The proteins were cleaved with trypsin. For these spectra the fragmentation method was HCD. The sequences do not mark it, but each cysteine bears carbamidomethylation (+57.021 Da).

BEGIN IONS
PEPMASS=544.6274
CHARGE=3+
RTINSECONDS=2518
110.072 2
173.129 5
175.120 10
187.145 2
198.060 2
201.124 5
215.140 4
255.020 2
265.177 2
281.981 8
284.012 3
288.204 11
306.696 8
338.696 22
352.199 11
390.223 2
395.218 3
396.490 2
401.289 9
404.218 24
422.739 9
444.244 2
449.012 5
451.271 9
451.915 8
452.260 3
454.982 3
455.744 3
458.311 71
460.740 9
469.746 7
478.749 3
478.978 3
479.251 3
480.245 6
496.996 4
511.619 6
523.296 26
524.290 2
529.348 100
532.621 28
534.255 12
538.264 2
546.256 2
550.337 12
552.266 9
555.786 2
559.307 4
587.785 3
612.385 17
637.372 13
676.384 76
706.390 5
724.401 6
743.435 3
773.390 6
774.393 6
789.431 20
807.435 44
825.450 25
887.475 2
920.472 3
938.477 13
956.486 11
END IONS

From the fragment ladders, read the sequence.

For the precursor at m/z 544.6274 in charge state 3+, the neutral mass is 1630.860 Da.

In the y series, reading runs from the C-terminus and begins at water plus a proton (19.018):
y1 175.120: +156.102 = R
y2 288.204: +113.084 = L/I
y3 401.289: +113.085 = L/I
y4 458.311: +57.022 = G
y5 529.348: +71.037 = A
y6 676.384: +147.036 = M(+15.99)
Step from the final y ion to the whole peptide (MH+): 955.48 = a stretch of undetermined residues

We read the b series from the N-terminus, starting from a proton (1.007):
b2 215.140: +214.133 = possibly L/I + T
b3 352.199: +137.059 = H
b4 451.271: +99.072 = V
b5 550.337: +99.066 = V
b6 637.372: +87.035 = S
b7 724.401: +87.029 = S
b8 825.450: +101.049 = T
b9 956.486: +131.036 = M

Result: [214.133 Da]HVVSSTMM(ox)AGLLR, incomplete where a mass is shown. L stands for leucine or isoleucine, which have the same mass.

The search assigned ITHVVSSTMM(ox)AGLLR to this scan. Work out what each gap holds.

- IT: calculated 214.132, observed 214.133
The peptide's calculated mass is 1630.853 Da.

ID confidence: very high
Interpreted peaks: 529.348 = y(5)+, 676.384 = y(6)+, 458.311 = y(4)+, 523.296 = precursor-CH4SO+++, 825.450 = b(8)+, 404.218 = y(7)++, 338.696 = y(6)++, 612.385 = y(6)-CH4SO+, 637.372 = b(6)+, 938.477 = b(9)-H2O+, 550.337 = b(5)+, 352.199 = b(3)+, 288.204 = y(2)+, 956.486 = b(9)+, 175.120 = y(1)+, 401.289 = y(3)+, 451.271 = b(4)+, 552.266 = b(10)++, 306.696 = y(6)-CH4SO++, 469.746 = b(9)-H2O++, 724.401 = b(7)+, 706.390 = b(7)-H2O+, 215.140 = b(2)+, 587.785 = b(11)++, 479.251 = b(9)++ isotope, 478.749 = b(9)++, 110.072 = H immonium, 187.145 = a(2)+, 265.177 = y(5)++